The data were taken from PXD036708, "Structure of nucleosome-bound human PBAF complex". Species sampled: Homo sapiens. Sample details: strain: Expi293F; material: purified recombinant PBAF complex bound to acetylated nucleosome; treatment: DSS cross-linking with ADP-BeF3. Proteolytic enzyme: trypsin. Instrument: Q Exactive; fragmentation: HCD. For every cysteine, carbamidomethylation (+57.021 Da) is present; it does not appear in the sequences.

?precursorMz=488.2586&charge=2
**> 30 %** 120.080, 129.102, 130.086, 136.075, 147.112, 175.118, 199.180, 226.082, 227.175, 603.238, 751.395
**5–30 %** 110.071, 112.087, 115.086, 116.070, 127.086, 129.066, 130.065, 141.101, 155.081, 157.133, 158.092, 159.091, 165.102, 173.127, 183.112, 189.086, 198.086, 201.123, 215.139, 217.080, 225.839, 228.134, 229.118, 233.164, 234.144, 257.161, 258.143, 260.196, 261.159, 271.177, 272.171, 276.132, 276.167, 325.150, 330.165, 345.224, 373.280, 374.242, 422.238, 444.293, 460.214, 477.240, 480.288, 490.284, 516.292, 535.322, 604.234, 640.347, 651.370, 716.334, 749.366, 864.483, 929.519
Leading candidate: QD[Dehydrated]VYDLLK
Est. probability: 0.85
PTMs: dehydration on D2
Elemental formula: C45H70N10O14
Theoretical neutral mass: 974.5073 Da
Precursor mass error: -4.8 ppm
Bond coverage: 5 of 7
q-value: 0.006
Protein's organism: Homo sapiens
Measured neutral mass: 974.503 Da
Order taken from the database: Q1-D2, Y4-D5
Marked peaks:
y1-H2O+	129.102
y1-NH3+	130.086
imm(Y)	136.075
y1+	147.112
a2+	198.086
b2+	226.082
y2+	260.196
b3+	325.150
y3+	373.280
b5+	603.238
y5+	651.370